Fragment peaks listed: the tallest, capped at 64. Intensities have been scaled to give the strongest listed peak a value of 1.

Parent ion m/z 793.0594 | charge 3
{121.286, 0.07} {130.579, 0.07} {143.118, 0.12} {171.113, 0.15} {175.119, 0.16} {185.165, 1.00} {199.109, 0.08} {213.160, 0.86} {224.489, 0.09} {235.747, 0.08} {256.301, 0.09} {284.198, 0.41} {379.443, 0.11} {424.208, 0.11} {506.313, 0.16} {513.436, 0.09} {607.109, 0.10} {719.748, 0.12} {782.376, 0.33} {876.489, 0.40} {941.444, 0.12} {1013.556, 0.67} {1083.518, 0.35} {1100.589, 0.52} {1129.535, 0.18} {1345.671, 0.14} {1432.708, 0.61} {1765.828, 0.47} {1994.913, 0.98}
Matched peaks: y1 +R = 175.119 | y4 +AFL = 506.313 | y8 = 876.489 | y9 +H = 1013.556 | y10 +S = 1100.589 | y12 +NM = 1345.671 | y13 +S = 1432.708 | y14++ +M = 782.376 | y16 +TT = 1765.828 | y18 +ND = 1994.913 | b2 +IV = 213.160 | b3 +A = 284.198 | a2 = 185.165 | int(VA-CO) = 143.118 | int(VA) = 171.113
Candidate: IVAVNDTTMSNMSHAEAVAFLR (almost certain)
Mods: none | Formula: C101H165N29O33S2 | Theoretical neutral mass: 2376.1566 Da | Error: -0.1 ppm | Explained intensity: 81% | Backbone bonds with an ion: 12 of 21 | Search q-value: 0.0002 | From protein: Uncharacterized protein LOC113497692 isoform X1 (LOC113497692, A0A7E5VXW2) | Protein positions: 841-862 | Taxon: Trichoplusia ni | Measured neutral mass: 2376.156 Da | Order not shown by the fragments: I1-V2, N5-D6, N11-M12, A15-V18, A19-L21

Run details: Species in the dataset: Spodoptera frugiperda and Trichoplusia ni. The sample: strain: High Five; material: cells; extract: tryptic peptides, high pH reversed-phase prefractionated; method: MaxQuant Andromeda peak list, HCD FTMS. Digestion enzyme: trypsin. These are deconvoluted peaks, so an ion of higher charge, the precursor included, can appear at its 1+ m/z.